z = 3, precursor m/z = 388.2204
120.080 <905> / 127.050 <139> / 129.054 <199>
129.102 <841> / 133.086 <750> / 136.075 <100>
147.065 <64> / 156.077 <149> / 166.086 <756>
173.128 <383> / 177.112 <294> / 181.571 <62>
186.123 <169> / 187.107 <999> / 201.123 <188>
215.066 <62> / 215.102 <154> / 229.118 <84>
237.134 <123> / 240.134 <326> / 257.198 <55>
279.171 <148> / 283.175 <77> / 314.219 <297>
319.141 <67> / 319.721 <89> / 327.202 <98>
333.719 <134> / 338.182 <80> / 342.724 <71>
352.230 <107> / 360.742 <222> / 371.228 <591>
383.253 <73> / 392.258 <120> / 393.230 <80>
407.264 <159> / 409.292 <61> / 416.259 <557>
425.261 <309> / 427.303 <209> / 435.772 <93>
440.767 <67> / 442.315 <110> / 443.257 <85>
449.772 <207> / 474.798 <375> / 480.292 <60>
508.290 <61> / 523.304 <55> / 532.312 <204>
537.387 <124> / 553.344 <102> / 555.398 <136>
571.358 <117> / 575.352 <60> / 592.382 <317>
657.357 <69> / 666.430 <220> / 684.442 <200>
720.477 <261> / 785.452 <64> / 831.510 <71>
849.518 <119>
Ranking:
  [+42.0106]-GDVEKGKKIF (99%)
Modified residues: acetylation on the N-terminus | Formula: C53H87N13O16 | Precursor mass error: -0.0 ppm | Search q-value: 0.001
Interpreted peaks: immonium F = 120.080; y(1) = 166.086; b(2) = 215.066; y(2) = 279.171; internal KGK = 314.219; y(6)-NH3++ = 352.230; y(6)++ = 360.742; y(3) = 407.264; y(7)-H2O++ = 416.259; y(7)++ = 425.261; internal GKKI = 427.303; internal KGKK = 442.315; y(8)++ = 474.798; y(9)-H2O++ = 523.304; y(9)++ = 532.312; y(5)-NH3 = 575.352; y(5) = 592.382; y(6) = 720.477; y(7)-H2O = 831.510; y(7) = 849.518

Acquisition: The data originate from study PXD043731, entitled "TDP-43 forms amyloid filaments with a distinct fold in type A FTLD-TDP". The sample was sourced from Homo sapiens. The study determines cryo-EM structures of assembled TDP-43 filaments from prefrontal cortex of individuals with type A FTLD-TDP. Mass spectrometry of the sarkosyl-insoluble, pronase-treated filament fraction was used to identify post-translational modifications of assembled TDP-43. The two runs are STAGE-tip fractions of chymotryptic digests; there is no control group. Protein digestion was performed with chymotrypsin. Mass spectrometer Orbitrap Eclipse, fragmentation HCD.